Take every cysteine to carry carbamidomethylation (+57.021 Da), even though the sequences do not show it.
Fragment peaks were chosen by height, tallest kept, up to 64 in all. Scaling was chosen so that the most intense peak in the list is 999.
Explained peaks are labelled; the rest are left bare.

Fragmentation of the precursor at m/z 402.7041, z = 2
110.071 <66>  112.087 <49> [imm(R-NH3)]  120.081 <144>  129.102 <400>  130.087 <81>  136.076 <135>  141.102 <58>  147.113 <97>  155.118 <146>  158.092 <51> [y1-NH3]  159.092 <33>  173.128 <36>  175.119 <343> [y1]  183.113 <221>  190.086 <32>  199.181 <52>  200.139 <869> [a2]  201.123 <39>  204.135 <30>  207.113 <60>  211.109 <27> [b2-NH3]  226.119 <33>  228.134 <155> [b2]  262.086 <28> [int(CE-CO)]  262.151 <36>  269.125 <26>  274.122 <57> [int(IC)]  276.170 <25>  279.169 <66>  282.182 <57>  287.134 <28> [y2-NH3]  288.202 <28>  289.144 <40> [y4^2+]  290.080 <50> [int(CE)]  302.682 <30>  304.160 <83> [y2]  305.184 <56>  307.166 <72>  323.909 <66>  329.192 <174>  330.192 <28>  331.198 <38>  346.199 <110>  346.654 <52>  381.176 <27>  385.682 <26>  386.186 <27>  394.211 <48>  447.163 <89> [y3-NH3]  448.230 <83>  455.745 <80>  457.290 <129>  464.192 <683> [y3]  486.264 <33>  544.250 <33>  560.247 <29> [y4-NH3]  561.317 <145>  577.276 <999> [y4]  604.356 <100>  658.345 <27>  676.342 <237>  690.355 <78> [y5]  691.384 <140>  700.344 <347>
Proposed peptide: NLICER
Estimated confidence: very strong, 99%
Molecular formula: C32H57N11O11S
Theoretical neutral mass: 803.3960 Da
Precursor mass error: -2.9 ppm
Matched intensity: 48%
Backbone bonds with an ion: 5 of 5

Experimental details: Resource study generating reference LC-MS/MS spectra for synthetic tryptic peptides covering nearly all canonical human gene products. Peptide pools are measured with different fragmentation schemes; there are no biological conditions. Recorded for this sample: run type: standard. The fragmentation method was HCD. The peptides are synthetic standards.